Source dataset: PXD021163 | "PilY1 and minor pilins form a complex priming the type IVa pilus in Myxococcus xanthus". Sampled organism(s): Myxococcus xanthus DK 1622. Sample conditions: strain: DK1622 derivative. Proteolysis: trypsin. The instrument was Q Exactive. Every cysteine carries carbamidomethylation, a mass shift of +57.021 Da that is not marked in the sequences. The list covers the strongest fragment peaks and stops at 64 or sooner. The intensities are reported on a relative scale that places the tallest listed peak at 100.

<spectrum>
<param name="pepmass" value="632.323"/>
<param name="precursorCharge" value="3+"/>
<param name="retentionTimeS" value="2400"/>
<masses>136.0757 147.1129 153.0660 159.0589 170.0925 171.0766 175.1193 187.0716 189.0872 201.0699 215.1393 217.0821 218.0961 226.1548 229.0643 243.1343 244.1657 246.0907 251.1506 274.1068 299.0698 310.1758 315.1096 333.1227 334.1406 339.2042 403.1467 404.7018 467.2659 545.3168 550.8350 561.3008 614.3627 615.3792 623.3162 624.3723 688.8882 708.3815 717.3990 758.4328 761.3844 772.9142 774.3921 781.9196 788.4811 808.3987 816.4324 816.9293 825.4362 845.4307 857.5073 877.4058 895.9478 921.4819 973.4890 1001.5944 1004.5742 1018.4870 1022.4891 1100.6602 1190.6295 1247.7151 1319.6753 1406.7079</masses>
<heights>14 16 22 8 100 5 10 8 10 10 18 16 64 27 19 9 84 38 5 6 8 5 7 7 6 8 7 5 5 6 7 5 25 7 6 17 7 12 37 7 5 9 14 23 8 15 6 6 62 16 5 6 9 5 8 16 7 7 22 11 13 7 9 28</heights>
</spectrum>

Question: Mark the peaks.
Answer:
mz,ion
136.08,immonium Y
147.11,y1
187.07,int EG
189.09,int SE-CO
217.08,int SE
218.10,a2
226.15,y2-H2O
229.06,b2-NH3
244.17,y2
246.09,b2
315.11,b3-H2O
333.12,b3
334.14,int GEF
403.15,int SEGE
545.32,int RPYK
550.84,y9 2+
624.37,y10 2+
688.89,y11 2+
717.40,y12 2+
772.91,y13-H2O 2+
781.92,y13 2+
788.48,y6
816.43,y14-H2O 2+
816.93,y14-NH3 2+
825.44,y14 2+
1001.59,y8
1100.66,y9
1247.72,y10

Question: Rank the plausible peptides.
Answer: NMSEGEFVNVRPYKPK
Match confidence: 99%

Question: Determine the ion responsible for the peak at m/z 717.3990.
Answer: The signal at m/z 717.3990 corresponds to y12 2+, namely the last 12 residues (GEFVNVRPYKPK), charge 2+.